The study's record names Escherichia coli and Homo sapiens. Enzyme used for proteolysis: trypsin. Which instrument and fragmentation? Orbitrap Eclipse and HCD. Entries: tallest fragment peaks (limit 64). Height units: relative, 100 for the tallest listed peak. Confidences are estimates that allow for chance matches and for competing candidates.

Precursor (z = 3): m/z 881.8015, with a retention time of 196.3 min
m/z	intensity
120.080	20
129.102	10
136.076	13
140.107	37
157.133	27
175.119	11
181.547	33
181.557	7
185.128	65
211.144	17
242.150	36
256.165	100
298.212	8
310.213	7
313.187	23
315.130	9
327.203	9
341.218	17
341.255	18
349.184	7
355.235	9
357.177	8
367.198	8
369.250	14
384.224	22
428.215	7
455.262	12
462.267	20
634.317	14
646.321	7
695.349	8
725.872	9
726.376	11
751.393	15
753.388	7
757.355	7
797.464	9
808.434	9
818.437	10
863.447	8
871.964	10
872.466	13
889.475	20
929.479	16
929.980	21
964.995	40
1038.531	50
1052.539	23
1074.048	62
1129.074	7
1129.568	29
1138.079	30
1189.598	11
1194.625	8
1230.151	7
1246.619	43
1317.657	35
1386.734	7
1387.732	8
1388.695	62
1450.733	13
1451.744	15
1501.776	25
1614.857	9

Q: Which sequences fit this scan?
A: IAALQAFADQLIAAGHYAK[Propionyl]GDISSR
Confidence in the match: 0.90

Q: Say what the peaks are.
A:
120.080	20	immonium F
129.102	10	?
136.076	13	immonium Y
140.107	37	?
157.133	27	a2
175.119	11	y1
181.547	33	?
181.557	7	?
185.128	65	b2
211.144	17	?
242.150	36	int(LQ)
256.165	100	b3
298.212	8	int(LIA)
310.213	7	?
313.187	23	int(ALQ)
315.130	9	int(ADQ)
327.203	9	?
341.218	17	?
341.255	18	a4
349.184	7	y3
355.235	9	int(QLI)
357.177	8	int(DQL)
367.198	8	?
369.250	14	b4
384.224	22	int(AALQ)
428.215	7	int(ADQL)
455.262	12	?
462.267	20	y4
634.317	14	y6
646.321	7	?
695.349	8	?
725.872	9	?
726.376	11	?
751.393	15	y14^2
753.388	7	?
757.355	7	?
797.464	9	?
808.434	9	?
818.437	10	y7
863.447	8	y16-NH3^2
871.964	10	y16^2
872.466	13	y16^2 isotope
889.475	20	y8
929.479	16	y17^2
929.980	21	y17^2 isotope
964.995	40	y18^2
1038.531	50	y19^2
1052.539	23	y9
1074.048	62	y20^2
1129.074	7	y21-H2O^2
1129.568	29	y21-NH3^2
1138.079	30	y21^2
1189.598	11	y10
1194.625	8	y22^2
1230.151	7	?
1246.619	43	y11
1317.657	35	y12
1386.734	7	?
1387.732	8	?
1388.695	62	y13
1450.733	13	?
1451.744	15	?
1501.776	25	y14
1614.857	9	y15

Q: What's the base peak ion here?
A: The ion b3 accounts for m/z 256.165: the first 3 residues (IAA), charge 1+.